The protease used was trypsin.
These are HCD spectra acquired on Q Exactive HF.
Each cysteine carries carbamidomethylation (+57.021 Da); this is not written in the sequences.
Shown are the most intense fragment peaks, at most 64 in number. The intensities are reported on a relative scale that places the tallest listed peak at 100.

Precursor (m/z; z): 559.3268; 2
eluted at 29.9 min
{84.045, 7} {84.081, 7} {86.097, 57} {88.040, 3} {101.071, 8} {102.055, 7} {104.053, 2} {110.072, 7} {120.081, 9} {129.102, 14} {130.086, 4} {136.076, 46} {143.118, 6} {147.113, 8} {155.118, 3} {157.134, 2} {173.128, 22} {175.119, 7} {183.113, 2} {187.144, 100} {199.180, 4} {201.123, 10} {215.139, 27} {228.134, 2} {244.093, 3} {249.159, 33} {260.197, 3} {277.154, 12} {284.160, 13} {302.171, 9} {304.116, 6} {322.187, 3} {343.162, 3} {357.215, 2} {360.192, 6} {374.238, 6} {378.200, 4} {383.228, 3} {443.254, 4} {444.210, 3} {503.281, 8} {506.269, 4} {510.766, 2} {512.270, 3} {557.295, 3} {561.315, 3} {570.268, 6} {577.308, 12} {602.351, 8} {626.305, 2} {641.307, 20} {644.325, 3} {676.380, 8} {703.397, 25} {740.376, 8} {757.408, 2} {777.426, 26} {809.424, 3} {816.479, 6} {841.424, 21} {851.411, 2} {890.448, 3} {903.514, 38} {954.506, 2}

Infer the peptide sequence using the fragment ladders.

With a charge of 2+, the precursor at m/z 559.3268 amounts to 1116.639 Da as a neutral molecule.

y ions: C-terminus first, starting mass water plus a proton (19.018):
y1 147.113: +128.095 = K
y2 260.197: +113.084 = L/I
y3 374.238: +114.041 = N
y4 503.281: +129.043 = E
y5 602.351: +99.070 = V
y6 703.397: +101.046 = T
y7 816.479: +113.082 = L/I
y8 903.514: +87.035 = S
Remaining mass between the last y ion and MH+: 214.13 = a gap that may be L/I + T (this step gives no order)

From a start of one proton (1.007), the b ions read from the N-terminal end:
b2 215.139: +214.132 = a gap that may be L/I + T (this step gives no order)
b3 302.171: +87.032 = S

Result: (214.132 Da)SLTVENLK, incomplete where a mass is shown. Read L as L or I.

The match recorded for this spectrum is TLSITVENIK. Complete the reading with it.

214.132 = TL (calculated 214.132)
Calculated mass 1116.639 Da; observed 1116.639 Da.

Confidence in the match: 99%
Peaks accounted for:
147.11,y1
260.20,y2
374.24,y3
503.28,y4
602.35,y5
703.40,y6
816.48,y7
903.51,y8
215.14,b2
302.17,b3
129.10,y1-H2O
130.09,y1-NH3
357.22,y3-NH3
443.25,y8-H2O++
284.16,b3-H2O
841.42,b8-NH3
954.51,b9-NH3
187.14,a2
173.13,internal-LS-CO
183.11,internal-LS-H2O
201.12,internal-LS
228.13,internal-NI
244.09,internal-EN
343.16,internal-VEN
444.21,internal-TVEN
84.05,imm E-H2O
84.08,imm K-NH3
86.10,imm L/I
102.06,imm E